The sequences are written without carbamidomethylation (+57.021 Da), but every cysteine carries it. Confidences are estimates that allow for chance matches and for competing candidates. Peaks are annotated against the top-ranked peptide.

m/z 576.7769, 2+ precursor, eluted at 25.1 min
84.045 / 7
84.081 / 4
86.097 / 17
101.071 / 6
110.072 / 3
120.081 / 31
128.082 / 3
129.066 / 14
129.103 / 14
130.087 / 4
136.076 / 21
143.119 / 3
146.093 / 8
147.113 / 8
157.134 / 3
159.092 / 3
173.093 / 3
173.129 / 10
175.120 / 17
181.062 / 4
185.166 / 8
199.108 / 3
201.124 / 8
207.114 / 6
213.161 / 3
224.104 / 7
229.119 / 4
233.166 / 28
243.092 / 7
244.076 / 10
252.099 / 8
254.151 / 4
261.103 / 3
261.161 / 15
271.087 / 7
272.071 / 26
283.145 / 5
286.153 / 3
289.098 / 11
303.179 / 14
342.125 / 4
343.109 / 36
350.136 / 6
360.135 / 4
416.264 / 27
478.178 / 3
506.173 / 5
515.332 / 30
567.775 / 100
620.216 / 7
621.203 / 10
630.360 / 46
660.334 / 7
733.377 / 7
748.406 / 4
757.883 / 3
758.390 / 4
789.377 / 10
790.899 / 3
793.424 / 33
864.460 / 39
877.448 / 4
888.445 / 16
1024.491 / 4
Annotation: y1 (175.120); y2 (303.179); y3 (416.264); y4 (515.332); y5 (630.360); y6 (793.424); y7 (864.460); y8 (1024.491); b2 (289.098); b3 (360.135); y2-NH3 (286.153); b2-H2O (271.087); b2-NH3 (272.071); b3-H2O (342.125); b3-NH3 (343.109); b4-NH3 (506.173); b5-H2O (620.216); b5-NH3 (621.203); a1 (101.071); a2 (261.103); p-H2O 2+ (567.775); int. VL-CO (185.166); int. VL (213.161); int. AYD (350.136); immonium Q-NH3 (84.045); immonium L/I (86.097); immonium Y (136.076)
Rank 1: QCAYDVLQR, probability 99%
Mods: only the fixed ones
Formula: C48H77N15O16S
Theoretical neutral mass: 1151.5393 Da
Mass error: -0.1 ppm
Intensity explained: 64%
Bond coverage: 8 of 8
Order not fixed by the main ion series: none

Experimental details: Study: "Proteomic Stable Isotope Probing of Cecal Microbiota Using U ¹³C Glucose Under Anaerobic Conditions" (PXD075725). Recorded for this sample: organism: mouse cecal microbiota; treatment: 100% U-13C glucose labelling; medium: deoxygenated M9 medium with 0.3 g/L sodium thioglycolate; setting: anaerobic incubation. The sample was digested using trypsin. Run on Orbitrap Fusion Lumos, fragmented with HCD.